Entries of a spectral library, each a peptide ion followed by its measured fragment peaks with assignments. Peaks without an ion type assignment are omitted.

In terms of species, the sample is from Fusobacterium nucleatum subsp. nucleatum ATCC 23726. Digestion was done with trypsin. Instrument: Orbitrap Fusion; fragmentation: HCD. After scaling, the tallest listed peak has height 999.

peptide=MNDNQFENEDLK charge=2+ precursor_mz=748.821
129.102 491 y1-H2O
130.086 318 y1-NH3
147.113 636 y1
229.064 225 b2-NH3
246.091 489 b2
260.197 868 y2
341.109 184 internal NED-H2O
344.092 217 b3-NH3
344.121 179 internal NDN
358.136 113 internal DNQ
359.120 330 internal NED
361.118 358 b3
375.224 421 y3
458.135 201 b4-NH3
475.161 241 b4
486.257 148 y4-H2O
488.163 115 internal ENED
504.267 229 y4
520.205 84 internal FENE
586.194 177 b5-NH3
601.286 105 y5-NH3
603.218 142 b5
618.311 776 y5
729.343 317 y6-H2O
894.422 999 y7
1004.473 92 y8-H2O
1005.455 273 y8-NH3
1022.483 373 y8
1119.495 86 y9-NH3
1136.525 160 y9
1251.548 158 y10
Confidence: confident, 99%

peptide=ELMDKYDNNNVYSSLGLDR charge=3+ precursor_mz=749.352
175.119 237 y1
215.139 308 a2
225.124 48 b2-H2O
243.135 143 b2
258.146 61 internal SLG
273.120 43 y2-NH3
290.147 28 y2
356.165 44 b3-H2O
443.226 40 y4-NH3
460.253 234 y4
573.337 119 y5
660.370 211 y6
729.391 27 y7-H2O
747.402 538 y7
762.351 55 b6-H2O
877.380 54 b7-H2O
892.454 57 y8-H2O
910.466 999 y8
991.424 32 b8-H2O
1009.431 35 b8
1009.535 118 y9
1105.464 30 b9-H2O
1123.474 44 b9
1123.580 29 y10
1219.511 38 b10-H2O
1220.498 44 b10-NH3
1237.517 41 b10
Confidence: confident, 99%

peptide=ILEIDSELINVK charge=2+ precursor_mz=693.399
129.102 142 y1-H2O
130.086 54 y1-NH3
147.113 182 y1
199.181 999 a2
227.176 700 b2
246.182 81 y2
312.155 44 internal SEL-H2O
314.099 66 internal DSE-H2O
328.224 40 a3
330.167 81 internal SEL
332.109 127 internal DSE
341.219 113 internal LIN
343.198 199 y3-NH3
356.218 311 b3
360.225 394 y3
443.250 43 internal SELI
445.194 282 internal EIDS
456.282 57 y4-NH3
470.262 47 internal ELIN
473.309 198 y4
571.309 82 y10-H2O 2+
586.393 170 y5
715.434 75 y6
782.392 38 b7-H2O
800.404 47 b7
802.467 160 y7
917.493 301 y8
1030.577 224 y9
1141.605 47 y10-H2O
1159.618 251 y10
1272.699 46 y11
Confidence: confident, 99%

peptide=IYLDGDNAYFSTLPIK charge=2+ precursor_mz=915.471
147.113 221 y1
249.160 999 a2
260.197 67 y2
277.155 483 b2
286.140 45 internal LDG
287.099 533 internal GDN
324.229 32 internal LPI
349.151 37 internal NAY
357.251 629 y3
358.137 40 internal GDNA
392.183 58 internal YLD
401.168 40 internal LDGD
470.335 124 y4
571.384 58 y5
658.415 179 y6
805.485 170 y7
968.549 159 y8
1039.585 84 y9
1153.624 47 y10
1325.677 84 y12
1440.705 120 y13
1553.788 60 y14
Confidence: confident, 99%